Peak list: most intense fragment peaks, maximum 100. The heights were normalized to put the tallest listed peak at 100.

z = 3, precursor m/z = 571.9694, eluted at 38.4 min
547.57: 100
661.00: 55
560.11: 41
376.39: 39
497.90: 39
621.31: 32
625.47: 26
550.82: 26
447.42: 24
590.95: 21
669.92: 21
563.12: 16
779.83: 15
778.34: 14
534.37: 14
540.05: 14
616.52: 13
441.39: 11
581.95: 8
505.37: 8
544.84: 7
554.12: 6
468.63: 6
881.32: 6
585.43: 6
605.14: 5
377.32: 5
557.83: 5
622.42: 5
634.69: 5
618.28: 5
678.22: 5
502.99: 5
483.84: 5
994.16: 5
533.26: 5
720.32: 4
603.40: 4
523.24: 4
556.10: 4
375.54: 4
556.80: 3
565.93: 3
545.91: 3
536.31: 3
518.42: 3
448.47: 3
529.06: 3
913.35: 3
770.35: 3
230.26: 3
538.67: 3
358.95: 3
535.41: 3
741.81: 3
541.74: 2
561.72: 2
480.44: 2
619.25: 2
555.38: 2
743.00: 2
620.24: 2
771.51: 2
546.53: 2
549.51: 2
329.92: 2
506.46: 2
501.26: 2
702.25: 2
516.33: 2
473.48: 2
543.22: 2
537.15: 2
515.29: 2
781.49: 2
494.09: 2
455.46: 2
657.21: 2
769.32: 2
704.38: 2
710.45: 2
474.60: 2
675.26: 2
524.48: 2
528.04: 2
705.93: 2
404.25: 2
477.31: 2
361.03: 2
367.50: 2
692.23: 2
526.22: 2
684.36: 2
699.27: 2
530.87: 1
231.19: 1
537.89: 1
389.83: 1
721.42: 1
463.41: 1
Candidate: (+229.16)-GM(+15.99)GGAM(+15.99)DLVSSAK(+229.16)
Match confidence: 99%
Modified residues: a TMT 6/10/11-plex tag on the N-terminus, oxidation on M2, oxidation on M6 and a TMT 6/10/11-plex tag on K13
Formula: C65[13C]8H126N16[15N]2O24S2
Calculated monoisotopic mass: 1712.8843 Da
Bonds covered: 6 of 12
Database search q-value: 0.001
Neutral mass: 1712.886 Da
Peaks accounted for:
mz,ion
376.39,y1
377.32,y1 M+1
441.39,b7^2
447.42,y2
448.47,y2 M+1
497.90,b8^2
534.37,y3
535.41,y3 M+1
547.57,b9^2
581.95,b10-H2O^2
590.95,b10^2
621.31,y4
622.42,y4 M+1
625.47,b11-H2O^2
661.00,b12-H2O^2
669.92,b12^2
720.32,y5
721.42,y5 M+1
881.32,b7

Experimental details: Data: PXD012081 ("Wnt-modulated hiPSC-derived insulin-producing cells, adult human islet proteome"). Sample species: Homo sapiens. The sample: run type: fraction series; material: hiPSC-derived pancreatic endocrine cells and adult pancreatic islets (mixed in TMT pool); extract: basic pH reversed-phase peptide fraction. Proteins were digested with trypsin. Tandem mass spectra were obtained on Orbitrap Fusion by means of CID fragmentation. Fragment masses are of low resolution, good to about 0.5 m/z.